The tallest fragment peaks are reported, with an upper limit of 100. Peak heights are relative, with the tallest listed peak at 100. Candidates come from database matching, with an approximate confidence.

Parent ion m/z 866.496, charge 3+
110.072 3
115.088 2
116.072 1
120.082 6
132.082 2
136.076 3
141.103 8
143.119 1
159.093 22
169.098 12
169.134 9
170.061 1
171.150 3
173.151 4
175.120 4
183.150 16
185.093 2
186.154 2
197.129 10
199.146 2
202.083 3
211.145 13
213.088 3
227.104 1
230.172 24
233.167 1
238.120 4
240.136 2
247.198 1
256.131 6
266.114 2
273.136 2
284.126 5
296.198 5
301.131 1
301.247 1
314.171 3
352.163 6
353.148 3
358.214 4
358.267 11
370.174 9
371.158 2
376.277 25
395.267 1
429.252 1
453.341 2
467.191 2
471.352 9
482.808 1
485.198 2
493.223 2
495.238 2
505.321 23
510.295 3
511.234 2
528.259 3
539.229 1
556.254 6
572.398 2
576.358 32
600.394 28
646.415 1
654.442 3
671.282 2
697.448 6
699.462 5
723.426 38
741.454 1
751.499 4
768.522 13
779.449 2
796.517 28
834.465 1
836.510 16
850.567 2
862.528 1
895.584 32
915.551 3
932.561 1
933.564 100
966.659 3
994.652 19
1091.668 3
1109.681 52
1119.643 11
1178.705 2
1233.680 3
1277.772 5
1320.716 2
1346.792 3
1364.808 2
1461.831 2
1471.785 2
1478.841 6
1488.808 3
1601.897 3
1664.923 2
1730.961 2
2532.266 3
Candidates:
1) K[+229.1629]LEPVVVDPASNWPLFAEK[+229.1629], probability 95%
Mods: a TMT 6/10/11-plex tag on K1 and a TMT 6/10/11-plex tag on K19
Molecular formula: C117[13C]8H195N25[15N]2O32
Order taken from the database: K1-L2, P9-A10
Ion assignments: Imm-F = 120.082; internal-PA-CO = 141.103; Imm-W = 159.093; internal-PA = 169.098; internal-PV-CO = 169.134; internal-VV-CO = 171.150; internal-PL-CO = 183.150; internal-DP-CO = 185.093; internal-PV = 197.129; internal-VV = 199.146; internal-SN = 202.083; internal-PL = 211.145; internal-DP = 213.088; internal-EP = 227.104; whole tag = 230.172; internal-PAS-H2O = 238.120; internal-PAS = 256.131; internal-NW-CO = 273.136; internal-DPA = 284.126; internal-PVV = 296.198; internal-NW = 301.131; internal-VVD = 314.171; internal-PLF = 358.214; y1-H2O = 358.267; internal-PASN = 370.174; internal-DPAS = 371.158; y1 = 376.277; internal-PVVV = 395.267; internal-PLFA = 429.252; b2-H2O = 453.341; b2 = 471.352; y2 = 505.321; internal-PVVVD = 510.295; internal-PASNW = 556.254; a3 = 572.398; y3 = 576.358; b3 = 600.394; b4 = 697.448; y4 = 723.426; a5 = 768.522; b5 = 796.517; y5 = 836.510; b6 = 895.584; y6-H2O = 915.551; y6 = 933.564; a7 = 966.659; b7 = 994.652; b8-H2O = 1091.668; b8 = 1109.681; y7 = 1119.643; y8 = 1233.680; b10 = 1277.772; y9 = 1320.716; b11-H2O = 1346.792; b11 = 1364.808; b12-NH3 = 1461.831; y11-NH3 = 1471.785; b12 = 1478.841; y11 = 1488.808; b13 = 1664.923

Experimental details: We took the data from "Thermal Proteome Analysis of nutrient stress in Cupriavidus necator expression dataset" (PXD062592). Organism: Cupriavidus necator H16. Sample details: strain: H16; material: cells. Protease used: trypsin. Mass spectrometer used: Q Exactive. Peaks come from MaxQuant's processed lists, in which most multiply charged fragments are given as 1+.